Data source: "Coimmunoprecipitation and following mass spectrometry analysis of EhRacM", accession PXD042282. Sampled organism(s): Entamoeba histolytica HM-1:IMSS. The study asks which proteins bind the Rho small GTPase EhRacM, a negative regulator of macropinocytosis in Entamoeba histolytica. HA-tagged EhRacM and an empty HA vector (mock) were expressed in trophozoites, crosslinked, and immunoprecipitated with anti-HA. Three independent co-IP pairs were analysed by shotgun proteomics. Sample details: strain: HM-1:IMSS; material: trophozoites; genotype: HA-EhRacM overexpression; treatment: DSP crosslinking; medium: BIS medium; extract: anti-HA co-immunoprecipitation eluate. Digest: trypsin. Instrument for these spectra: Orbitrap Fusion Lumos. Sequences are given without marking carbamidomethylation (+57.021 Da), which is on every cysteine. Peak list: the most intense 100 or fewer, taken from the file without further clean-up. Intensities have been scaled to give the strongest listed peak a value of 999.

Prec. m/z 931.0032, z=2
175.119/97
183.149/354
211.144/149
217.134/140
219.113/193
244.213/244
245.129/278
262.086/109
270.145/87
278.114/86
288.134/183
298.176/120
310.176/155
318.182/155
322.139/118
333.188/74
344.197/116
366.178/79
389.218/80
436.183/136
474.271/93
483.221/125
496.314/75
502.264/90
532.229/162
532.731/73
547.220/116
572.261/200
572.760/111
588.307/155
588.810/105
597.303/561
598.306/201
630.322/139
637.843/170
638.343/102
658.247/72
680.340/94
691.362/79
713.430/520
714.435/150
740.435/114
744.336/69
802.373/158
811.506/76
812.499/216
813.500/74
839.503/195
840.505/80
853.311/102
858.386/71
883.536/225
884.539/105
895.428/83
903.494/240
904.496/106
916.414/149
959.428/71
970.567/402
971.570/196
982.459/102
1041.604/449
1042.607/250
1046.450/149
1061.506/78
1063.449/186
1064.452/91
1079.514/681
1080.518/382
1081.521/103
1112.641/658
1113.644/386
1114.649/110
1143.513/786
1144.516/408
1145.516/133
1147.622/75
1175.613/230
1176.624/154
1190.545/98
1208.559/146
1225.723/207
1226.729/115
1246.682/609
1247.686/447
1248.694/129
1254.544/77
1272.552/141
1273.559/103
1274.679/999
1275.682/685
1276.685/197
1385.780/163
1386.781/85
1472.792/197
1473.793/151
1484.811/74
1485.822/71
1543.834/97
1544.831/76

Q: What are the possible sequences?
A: FAVASCIAASAVPALVSAR
Estimated confidence: 0.99

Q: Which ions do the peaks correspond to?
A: 175.12: y1 | 219.11: b2 | 318.18: b3 | 333.19: y3 | 389.22: b4 | 713.43: y7 | 714.44: y7 isotope | 812.50: y8 | 813.50: y8 isotope | 883.54: y9 | 884.54: y9 isotope | 970.57: y10 | 971.57: y10 isotope | 1041.60: y11 | 1042.61: y11 isotope | 1112.64: y12 | 1113.64: y12 isotope | 1114.65: y12 2nd isotope | 1225.72: y13 | 1226.73: y13 isotope | 1472.79: y15 | 1473.79: y15 isotope | 1543.83: y16 | 1544.83: y16 isotope

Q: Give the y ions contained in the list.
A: y1, y3, y7, y8, y9, y10, y11, y12, y13, y15 and y16.

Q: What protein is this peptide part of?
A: Large ribosomal subunit protein uL4 (RPL4, O15594), residues 122 to 140; it is shared, with other genes numbering 3.